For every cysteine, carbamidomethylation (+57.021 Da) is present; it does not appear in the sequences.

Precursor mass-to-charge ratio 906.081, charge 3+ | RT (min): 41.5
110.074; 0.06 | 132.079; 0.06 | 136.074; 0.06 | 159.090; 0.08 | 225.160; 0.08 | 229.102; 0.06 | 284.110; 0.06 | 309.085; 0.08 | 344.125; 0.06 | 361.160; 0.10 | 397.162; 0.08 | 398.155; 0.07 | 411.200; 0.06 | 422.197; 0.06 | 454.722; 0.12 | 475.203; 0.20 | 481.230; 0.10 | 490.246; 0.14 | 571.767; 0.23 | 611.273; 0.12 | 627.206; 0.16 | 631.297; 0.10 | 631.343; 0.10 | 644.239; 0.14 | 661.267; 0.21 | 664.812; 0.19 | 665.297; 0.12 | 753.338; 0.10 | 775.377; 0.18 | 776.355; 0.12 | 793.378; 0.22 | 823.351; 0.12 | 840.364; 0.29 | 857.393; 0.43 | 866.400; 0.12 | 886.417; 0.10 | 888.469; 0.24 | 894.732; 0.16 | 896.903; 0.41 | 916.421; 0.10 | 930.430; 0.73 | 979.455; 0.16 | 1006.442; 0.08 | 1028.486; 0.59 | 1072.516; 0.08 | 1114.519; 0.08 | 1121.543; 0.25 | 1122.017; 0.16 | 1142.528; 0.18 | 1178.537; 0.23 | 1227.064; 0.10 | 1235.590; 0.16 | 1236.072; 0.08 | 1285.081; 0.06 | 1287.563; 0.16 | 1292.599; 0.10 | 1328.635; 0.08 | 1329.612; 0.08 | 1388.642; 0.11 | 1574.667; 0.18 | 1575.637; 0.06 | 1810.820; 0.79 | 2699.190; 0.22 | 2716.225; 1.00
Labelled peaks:
661.267	y5
857.393	y7
1287.563	y12
1388.642	y13
411.200	b8²⁺
454.722	b9²⁺
979.455	b10
490.246	b10²⁺
1142.528	b11
571.767	b11²⁺
1328.635	b12
664.812	b12²⁺
866.400	b16²⁺
930.430	b18²⁺
1028.486	b20²⁺
1121.543	b21²⁺
1178.537	b22²⁺
1235.590	b23²⁺
1292.599	b24²⁺
344.125	y3-NH3
644.239	y5-NH3
840.364	y7-NH3
481.230	b10-H2O²⁺
1227.064	b23-NH3²⁺
2716.225	p
136.074	imm Y
159.090	imm W
Proposed peptide: HRPTSGANSAYWTTNSGAPVWNNNN [very strong]
Matched intensity: 54%; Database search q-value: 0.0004; Peptide ends: one end was not made by the enzyme; Residues the ladder does not order: H1-N8, T14-S16, G17-A18, P19-V20

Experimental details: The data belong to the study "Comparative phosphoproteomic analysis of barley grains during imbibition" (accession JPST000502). The sample: organism: Hordeum vulgare; strain: Golden Promise; material: embryo; extract: phosphopeptide enrichment (HAMMOC, titania). Digested with trypsin. The spectra were recorded on TripleTOF 5600.